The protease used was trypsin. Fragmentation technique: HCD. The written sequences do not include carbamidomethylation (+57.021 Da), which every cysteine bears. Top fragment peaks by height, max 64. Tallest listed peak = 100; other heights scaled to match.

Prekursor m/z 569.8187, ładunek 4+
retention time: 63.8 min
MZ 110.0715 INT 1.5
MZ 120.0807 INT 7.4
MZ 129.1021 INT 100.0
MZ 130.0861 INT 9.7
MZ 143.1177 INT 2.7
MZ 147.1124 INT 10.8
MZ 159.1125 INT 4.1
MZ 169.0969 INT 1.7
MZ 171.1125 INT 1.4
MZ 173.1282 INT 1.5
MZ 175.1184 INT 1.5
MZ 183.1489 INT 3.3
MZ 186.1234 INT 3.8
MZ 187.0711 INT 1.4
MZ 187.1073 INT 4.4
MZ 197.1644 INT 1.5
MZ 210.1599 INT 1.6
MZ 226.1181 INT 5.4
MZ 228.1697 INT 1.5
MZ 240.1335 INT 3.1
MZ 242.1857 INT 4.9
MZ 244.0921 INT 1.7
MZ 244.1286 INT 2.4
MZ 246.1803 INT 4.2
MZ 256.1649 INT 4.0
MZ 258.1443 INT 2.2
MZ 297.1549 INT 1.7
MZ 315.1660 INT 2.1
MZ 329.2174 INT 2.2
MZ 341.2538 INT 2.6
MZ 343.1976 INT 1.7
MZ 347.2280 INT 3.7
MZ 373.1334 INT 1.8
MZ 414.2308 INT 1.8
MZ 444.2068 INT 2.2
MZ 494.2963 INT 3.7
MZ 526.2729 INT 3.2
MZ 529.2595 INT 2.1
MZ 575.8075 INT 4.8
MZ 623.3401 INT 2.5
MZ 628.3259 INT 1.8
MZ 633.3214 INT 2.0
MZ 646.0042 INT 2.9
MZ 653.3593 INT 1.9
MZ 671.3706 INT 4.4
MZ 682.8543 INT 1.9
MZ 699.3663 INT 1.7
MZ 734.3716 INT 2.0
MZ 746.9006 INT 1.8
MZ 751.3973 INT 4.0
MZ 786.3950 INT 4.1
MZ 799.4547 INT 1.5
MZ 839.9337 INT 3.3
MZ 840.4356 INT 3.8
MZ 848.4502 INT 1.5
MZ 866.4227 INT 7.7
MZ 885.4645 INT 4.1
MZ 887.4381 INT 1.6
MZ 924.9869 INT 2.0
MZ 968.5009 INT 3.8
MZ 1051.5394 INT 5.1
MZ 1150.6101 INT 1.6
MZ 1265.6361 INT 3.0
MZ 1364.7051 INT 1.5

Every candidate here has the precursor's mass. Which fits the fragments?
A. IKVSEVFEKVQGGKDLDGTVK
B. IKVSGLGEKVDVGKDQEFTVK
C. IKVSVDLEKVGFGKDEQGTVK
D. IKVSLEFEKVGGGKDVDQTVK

Selected: B, IKVSGLGEKVDVGKDQEFTVK.

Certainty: 99%
Fragment assignments: 147.11 (y1); 246.18 (y2); 347.23 (y3); 494.30 (y4); 623.34 (y5); 751.40 (y6); 866.42 (y7); 1051.54 (y9); 526.27 (y9²⁺); 1150.61 (y10); 575.81 (y10²⁺); 1265.64 (y11); 633.32 (y11²⁺); 1364.71 (y12); 682.85 (y12²⁺); 746.90 (y13²⁺); 839.93 (y15²⁺); 924.99 (y17²⁺); 968.50 (y18²⁺); 646.00 (y18³⁺); 242.19 (b2); 341.25 (b3); 129.10 (y1-H2O); 130.09 (y1-NH3); 228.17 (y2-H2O); 329.22 (y3-H2O); 734.37 (y6-NH3); 226.12 (internal-VSG-H2O); 240.13 (internal-SGL-H2O); 244.13 (internal-VSG); 258.14 (internal-SGL); 297.15 (internal-GEK-H2O); 315.17 (internal-GEK); 343.20 (internal-KVD); 373.13 (internal-DQE); 414.23 (internal-GEKV); 120.08 (imm(F)); 840.44 (y15²⁺ 13C)